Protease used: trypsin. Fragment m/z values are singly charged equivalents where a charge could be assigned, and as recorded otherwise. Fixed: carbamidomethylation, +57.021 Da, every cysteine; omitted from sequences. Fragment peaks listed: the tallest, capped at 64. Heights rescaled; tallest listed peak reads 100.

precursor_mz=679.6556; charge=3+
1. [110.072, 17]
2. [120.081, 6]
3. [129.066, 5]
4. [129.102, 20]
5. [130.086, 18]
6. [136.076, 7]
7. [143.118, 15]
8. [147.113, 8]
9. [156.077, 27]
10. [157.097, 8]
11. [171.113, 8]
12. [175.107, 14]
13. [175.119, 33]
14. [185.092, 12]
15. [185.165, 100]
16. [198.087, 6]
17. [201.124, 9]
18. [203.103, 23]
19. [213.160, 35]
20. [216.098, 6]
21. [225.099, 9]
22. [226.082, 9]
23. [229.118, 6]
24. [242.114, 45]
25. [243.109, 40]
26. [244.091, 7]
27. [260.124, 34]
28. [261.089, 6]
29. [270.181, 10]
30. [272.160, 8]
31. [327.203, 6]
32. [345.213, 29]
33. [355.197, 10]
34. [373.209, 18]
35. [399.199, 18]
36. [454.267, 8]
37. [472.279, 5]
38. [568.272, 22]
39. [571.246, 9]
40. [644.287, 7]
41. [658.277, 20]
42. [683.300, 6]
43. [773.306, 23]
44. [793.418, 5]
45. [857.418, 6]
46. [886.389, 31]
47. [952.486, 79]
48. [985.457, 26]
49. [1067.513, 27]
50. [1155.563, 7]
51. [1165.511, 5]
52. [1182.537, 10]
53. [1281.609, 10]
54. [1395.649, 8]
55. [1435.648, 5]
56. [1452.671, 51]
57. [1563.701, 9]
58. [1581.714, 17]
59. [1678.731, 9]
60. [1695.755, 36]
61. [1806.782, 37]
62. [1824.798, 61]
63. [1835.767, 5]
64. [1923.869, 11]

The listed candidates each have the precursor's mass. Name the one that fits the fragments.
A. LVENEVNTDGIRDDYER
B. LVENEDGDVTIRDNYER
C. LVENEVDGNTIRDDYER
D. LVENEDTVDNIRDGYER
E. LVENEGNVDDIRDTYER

Best fit: E
Tally of matched b and y ions: 7 for A, 7 for B, 8 for C, 7 for D and 14 for E.

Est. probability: 99%
Fragment matches:
* 185.165 = a2
* 952.486 = y7
* 1824.798 = y15
* 1452.671 = y12
* 1806.782 = y15-H2O
* 1695.755 = y14
* 213.160 = b2
* 175.119 = y1
* 1067.513 = y8
* 568.272 = y4
* 1581.714 = y13
* 1923.869 = y16
* 1281.609 = y10
* 1182.537 = y9
* 226.082 = int EN-H2O
* 1678.731 = y14-NH3
* 201.124 = int VE-CO
* 1563.701 = y13-H2O
* 1395.649 = y11
* 136.076 = imm Y
* 244.091 = int EN
* 216.098 = int EN-CO
* 229.118 = int VE
* 683.300 = y5
* 1435.648 = y12-NH3
* 1165.511 = y9-NH3